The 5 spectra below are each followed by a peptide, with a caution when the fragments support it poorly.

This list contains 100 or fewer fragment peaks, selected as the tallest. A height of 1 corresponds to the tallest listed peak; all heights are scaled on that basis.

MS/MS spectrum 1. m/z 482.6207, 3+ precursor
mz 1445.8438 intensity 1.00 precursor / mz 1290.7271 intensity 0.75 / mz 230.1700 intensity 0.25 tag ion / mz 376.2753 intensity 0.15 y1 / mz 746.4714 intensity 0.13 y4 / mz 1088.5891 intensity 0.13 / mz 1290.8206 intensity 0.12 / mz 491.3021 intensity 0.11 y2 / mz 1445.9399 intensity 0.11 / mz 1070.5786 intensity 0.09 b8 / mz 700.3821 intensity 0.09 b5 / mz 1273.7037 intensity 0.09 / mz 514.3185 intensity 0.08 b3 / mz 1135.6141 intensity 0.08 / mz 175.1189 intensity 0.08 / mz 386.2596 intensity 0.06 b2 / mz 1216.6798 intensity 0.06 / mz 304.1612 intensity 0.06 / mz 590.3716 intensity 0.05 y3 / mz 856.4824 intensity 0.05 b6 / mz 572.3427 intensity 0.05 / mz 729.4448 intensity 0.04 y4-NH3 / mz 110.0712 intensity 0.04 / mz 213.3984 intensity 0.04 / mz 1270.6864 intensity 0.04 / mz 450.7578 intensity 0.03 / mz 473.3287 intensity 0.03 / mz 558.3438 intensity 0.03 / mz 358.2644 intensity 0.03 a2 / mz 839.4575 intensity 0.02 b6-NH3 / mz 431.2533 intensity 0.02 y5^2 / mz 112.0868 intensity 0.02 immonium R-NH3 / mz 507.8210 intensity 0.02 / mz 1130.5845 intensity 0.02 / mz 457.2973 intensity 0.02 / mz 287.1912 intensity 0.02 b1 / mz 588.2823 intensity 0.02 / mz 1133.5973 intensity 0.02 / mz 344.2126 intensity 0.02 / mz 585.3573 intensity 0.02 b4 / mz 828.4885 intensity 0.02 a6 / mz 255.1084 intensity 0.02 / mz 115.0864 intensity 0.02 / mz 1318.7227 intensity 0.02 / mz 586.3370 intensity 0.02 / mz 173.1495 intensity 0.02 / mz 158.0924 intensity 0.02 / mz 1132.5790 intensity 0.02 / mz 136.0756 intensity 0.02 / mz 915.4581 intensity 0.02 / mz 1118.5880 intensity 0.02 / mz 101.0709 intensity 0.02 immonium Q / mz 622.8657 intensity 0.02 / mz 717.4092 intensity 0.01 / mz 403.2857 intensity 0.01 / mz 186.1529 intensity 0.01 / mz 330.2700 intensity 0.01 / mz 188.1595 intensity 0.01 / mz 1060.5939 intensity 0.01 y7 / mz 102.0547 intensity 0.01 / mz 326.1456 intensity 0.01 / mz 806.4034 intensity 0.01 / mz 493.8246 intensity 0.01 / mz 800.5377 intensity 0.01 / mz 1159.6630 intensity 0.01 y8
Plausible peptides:
1. [+229.1629]-GVQADRVDK[+229.1629], secure

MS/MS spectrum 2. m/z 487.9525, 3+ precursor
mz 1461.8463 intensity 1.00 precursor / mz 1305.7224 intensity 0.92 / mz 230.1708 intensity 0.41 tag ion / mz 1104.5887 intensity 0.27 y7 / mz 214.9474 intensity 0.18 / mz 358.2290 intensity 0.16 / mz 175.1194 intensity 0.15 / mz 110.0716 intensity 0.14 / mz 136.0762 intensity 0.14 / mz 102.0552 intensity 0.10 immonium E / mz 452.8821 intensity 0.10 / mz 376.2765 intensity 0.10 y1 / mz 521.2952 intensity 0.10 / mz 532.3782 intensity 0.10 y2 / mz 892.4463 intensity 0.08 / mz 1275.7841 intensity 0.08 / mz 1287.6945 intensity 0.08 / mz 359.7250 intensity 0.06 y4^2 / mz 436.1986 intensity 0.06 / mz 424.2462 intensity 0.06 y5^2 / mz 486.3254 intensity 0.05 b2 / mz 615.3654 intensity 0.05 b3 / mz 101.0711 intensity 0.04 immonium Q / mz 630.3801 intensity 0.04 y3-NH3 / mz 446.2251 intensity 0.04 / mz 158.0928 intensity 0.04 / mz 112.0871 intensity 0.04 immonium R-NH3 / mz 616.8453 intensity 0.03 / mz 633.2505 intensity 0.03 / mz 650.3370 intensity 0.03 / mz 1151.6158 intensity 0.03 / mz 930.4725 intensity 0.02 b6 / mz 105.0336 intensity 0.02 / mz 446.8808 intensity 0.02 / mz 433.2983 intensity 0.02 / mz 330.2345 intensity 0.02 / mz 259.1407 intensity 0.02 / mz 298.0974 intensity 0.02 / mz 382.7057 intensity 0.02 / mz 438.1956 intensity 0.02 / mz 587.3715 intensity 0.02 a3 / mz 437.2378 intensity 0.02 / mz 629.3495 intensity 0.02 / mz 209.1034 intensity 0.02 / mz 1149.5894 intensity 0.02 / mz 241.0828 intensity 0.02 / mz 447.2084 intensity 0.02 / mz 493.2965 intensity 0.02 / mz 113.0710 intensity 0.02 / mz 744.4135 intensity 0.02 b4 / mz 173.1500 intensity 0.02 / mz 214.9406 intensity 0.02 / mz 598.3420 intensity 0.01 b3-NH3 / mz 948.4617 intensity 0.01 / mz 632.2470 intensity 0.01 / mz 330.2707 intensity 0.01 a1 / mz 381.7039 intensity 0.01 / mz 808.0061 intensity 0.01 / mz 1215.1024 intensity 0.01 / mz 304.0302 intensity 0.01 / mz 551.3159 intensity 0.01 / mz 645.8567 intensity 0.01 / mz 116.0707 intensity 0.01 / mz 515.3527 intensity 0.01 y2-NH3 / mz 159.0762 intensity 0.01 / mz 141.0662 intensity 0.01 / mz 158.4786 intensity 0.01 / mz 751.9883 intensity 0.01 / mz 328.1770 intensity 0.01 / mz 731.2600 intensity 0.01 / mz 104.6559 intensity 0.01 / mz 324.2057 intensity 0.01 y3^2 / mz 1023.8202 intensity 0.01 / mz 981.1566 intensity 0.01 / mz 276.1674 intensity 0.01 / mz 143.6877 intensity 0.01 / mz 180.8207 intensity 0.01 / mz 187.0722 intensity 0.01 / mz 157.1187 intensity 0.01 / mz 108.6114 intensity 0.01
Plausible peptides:
1. K[+229.1629]QEEADRK[+229.1629], favoured
2. [+229.1629]-KQEEADRK[+229.1629], outside chance
These differ only in where the modification sits.

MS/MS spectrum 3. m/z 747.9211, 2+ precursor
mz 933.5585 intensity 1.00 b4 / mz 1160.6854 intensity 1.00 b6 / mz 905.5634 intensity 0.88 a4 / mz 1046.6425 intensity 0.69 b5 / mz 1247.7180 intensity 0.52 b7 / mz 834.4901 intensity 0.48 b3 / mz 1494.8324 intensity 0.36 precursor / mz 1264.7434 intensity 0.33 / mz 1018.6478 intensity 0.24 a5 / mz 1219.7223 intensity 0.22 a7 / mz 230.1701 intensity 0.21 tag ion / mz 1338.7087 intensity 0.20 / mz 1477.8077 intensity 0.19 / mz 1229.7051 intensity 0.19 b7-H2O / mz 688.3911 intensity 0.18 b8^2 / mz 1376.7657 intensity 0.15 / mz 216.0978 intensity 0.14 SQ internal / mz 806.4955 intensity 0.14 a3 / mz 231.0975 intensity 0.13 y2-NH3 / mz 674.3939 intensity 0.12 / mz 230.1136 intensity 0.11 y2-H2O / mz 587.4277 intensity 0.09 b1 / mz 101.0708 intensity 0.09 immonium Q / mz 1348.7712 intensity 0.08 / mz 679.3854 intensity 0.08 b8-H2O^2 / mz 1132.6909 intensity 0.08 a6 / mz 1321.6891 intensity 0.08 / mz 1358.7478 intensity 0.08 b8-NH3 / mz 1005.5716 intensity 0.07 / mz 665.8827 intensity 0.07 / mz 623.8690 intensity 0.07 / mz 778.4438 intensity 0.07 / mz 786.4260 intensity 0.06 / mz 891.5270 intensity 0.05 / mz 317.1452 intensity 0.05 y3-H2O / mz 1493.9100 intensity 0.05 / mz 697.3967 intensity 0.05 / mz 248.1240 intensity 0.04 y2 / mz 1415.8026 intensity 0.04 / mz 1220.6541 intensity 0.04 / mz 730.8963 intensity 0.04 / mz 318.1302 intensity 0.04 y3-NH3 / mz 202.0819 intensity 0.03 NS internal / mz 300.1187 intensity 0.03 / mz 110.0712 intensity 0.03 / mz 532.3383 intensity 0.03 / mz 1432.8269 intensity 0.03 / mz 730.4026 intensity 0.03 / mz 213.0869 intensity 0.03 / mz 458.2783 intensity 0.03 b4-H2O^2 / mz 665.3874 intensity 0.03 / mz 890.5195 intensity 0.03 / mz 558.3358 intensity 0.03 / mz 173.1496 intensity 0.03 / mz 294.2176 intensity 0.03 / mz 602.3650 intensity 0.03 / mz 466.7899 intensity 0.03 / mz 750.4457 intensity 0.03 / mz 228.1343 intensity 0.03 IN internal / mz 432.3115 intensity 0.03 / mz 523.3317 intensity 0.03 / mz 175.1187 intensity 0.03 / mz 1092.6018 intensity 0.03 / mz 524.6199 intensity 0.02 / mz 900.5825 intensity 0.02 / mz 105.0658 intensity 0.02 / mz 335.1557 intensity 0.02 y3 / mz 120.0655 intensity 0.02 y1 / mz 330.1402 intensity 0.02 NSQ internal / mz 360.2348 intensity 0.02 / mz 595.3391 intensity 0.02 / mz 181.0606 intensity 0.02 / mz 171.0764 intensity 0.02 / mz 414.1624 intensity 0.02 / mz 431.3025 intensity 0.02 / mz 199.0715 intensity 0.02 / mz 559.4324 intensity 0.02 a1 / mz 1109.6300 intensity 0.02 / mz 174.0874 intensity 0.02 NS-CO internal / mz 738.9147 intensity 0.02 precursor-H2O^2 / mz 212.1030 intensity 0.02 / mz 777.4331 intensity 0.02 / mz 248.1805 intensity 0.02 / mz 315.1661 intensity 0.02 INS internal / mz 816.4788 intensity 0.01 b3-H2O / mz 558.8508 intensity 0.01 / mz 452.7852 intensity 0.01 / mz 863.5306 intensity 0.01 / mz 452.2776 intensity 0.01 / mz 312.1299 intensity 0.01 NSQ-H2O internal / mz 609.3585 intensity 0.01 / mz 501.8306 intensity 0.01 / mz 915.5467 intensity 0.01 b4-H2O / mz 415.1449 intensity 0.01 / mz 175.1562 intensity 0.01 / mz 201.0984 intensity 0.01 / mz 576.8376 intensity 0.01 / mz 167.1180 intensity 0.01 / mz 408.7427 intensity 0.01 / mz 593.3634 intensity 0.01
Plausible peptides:
1. [+229.1629]-K[+229.1629]C[+57.0215]SVINSQT, secure

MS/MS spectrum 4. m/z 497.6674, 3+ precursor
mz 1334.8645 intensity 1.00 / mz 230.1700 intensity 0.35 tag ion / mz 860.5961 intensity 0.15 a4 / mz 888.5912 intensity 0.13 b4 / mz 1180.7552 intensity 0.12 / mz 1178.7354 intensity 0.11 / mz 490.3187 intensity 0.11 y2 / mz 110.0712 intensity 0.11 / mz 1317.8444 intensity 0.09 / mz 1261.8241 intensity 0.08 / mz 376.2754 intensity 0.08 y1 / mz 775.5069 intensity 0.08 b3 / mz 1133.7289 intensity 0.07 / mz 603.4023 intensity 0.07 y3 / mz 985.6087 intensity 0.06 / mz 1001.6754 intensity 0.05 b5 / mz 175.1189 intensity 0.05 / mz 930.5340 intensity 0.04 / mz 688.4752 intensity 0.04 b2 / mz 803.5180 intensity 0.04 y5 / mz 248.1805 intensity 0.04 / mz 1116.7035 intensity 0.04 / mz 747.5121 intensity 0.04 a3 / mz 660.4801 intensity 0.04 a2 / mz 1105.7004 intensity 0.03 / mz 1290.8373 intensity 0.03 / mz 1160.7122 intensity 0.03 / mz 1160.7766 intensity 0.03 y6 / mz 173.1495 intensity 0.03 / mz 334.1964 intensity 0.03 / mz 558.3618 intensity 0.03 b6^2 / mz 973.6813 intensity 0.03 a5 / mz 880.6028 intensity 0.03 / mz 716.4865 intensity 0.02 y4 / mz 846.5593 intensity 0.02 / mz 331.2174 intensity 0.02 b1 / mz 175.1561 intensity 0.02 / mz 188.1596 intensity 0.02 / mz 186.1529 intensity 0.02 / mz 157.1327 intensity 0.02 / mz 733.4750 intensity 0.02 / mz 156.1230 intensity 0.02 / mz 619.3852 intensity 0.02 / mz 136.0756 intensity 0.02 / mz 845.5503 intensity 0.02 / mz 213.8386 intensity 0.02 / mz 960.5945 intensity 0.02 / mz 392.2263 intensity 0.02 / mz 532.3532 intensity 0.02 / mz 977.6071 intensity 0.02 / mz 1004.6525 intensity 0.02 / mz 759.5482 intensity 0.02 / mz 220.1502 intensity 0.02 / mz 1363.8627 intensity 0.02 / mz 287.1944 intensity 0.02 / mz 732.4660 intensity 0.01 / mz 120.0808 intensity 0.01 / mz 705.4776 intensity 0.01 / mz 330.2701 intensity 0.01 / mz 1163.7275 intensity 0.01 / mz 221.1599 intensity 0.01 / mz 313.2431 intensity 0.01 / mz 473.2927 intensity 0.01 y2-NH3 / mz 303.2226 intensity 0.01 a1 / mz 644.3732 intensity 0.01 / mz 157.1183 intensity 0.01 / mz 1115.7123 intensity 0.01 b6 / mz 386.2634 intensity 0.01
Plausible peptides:
1. [+229.1629]-TK[+229.1629]SLINK[+229.1629], secure

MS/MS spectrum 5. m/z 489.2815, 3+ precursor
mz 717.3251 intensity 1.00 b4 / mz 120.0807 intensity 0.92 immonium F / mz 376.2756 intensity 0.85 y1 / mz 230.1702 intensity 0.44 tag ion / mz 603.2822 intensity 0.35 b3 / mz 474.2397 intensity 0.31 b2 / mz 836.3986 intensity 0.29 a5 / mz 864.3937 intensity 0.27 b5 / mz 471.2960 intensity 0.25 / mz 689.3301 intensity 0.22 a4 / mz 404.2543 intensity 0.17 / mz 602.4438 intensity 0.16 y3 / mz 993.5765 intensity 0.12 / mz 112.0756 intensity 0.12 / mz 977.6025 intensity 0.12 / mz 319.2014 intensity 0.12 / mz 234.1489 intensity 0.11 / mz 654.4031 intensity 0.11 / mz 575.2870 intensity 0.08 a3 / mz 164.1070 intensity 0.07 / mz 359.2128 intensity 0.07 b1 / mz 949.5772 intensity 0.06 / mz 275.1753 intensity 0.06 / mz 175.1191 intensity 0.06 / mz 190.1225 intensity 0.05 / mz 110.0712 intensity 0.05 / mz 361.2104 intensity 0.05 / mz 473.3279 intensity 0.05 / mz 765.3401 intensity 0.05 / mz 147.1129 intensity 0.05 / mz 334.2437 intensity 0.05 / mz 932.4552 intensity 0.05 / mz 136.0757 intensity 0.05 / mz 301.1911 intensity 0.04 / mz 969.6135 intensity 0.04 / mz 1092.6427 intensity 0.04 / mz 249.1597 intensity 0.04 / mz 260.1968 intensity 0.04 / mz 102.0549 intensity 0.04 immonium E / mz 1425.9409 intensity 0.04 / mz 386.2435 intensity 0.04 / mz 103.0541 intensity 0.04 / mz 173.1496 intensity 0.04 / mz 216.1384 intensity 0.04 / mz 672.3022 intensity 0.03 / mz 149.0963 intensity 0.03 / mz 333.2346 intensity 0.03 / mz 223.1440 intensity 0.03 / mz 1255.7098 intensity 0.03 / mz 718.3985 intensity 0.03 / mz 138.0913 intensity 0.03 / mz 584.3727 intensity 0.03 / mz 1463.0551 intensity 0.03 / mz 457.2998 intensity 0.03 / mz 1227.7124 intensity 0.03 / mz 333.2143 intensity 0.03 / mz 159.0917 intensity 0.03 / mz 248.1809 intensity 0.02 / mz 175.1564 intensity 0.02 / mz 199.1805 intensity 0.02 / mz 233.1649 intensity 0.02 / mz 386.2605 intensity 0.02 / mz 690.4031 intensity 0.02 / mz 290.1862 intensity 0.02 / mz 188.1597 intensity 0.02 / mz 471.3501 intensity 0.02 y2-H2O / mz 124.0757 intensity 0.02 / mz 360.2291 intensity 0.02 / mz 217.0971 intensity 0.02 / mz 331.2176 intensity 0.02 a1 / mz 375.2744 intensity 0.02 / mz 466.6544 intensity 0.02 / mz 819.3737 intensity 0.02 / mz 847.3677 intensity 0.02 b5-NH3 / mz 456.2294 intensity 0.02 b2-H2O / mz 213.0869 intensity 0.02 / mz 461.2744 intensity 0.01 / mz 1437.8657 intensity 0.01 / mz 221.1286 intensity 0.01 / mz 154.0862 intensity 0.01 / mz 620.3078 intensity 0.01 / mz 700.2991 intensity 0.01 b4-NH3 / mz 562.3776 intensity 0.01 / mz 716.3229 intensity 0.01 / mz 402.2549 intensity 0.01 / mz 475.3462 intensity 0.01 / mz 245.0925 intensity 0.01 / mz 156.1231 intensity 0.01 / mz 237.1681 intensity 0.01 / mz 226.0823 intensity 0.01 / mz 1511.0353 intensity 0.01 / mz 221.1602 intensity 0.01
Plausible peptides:
1. [+229.1629]-EDENFILK[+229.1629], secure

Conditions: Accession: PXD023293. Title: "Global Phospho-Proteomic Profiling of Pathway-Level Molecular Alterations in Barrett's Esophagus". Sample organism: Homo sapiens. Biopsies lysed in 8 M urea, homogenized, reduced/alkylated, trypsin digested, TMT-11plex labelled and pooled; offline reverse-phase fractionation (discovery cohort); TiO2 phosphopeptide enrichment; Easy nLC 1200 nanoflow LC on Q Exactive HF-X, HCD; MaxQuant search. The peptides come from proteins digested with trypsin. Which instrument? Q Exactive HF-X. Fragments with a clear isotope pattern were recalculated as singly charged ions.